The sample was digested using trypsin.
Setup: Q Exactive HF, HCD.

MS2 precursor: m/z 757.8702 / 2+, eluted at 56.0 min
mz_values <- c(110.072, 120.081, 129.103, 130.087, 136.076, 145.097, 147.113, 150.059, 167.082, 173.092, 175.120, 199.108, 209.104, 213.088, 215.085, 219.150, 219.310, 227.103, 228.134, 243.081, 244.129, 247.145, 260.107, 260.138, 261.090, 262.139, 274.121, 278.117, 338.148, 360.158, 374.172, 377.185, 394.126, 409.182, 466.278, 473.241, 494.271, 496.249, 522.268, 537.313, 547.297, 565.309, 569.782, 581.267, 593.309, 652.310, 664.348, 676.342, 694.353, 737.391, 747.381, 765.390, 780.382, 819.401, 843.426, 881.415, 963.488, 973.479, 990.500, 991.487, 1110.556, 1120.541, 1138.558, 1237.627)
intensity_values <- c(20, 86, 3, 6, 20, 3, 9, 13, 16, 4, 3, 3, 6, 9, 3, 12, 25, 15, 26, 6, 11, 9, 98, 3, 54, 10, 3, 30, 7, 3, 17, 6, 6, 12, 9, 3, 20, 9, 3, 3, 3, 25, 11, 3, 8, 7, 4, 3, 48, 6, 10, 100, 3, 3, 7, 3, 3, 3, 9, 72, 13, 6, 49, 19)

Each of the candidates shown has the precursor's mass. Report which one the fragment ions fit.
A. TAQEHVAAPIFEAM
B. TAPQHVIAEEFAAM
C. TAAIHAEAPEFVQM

Candidate C: TAAIHAEAPEFVQM.

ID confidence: 0.99
Labelled peaks:
ion	m/z
Imm-H	110.072
Imm-F	120.081
a2	145.097
y1	150.059
b2	173.092
internal PE-CO	199.108
internal HA	209.104
internal FV-CO	219.150
internal PE	227.103
internal VQ	228.134
b3	244.129
internal FV	247.145
y2-H2O	260.107
y2-NH3	261.090
y2	278.117
internal HAE	338.148
y3-NH3	360.158
internal PEF	374.172
y3	377.185
internal HAEA	409.182
a5	466.278
internal PEFV	473.241
b5	494.271
b10^2	496.249
a6	537.313
b6-H2O	547.297
b6	565.309
b11^2	569.782
b7-H2O	676.342
b7	694.353
a8	737.391
b8-H2O	747.381
b8	765.390
a10	963.488
b10-H2O	973.479
b10	991.487
a11	1110.556
b11-H2O	1120.541
b11	1138.558
b12	1237.627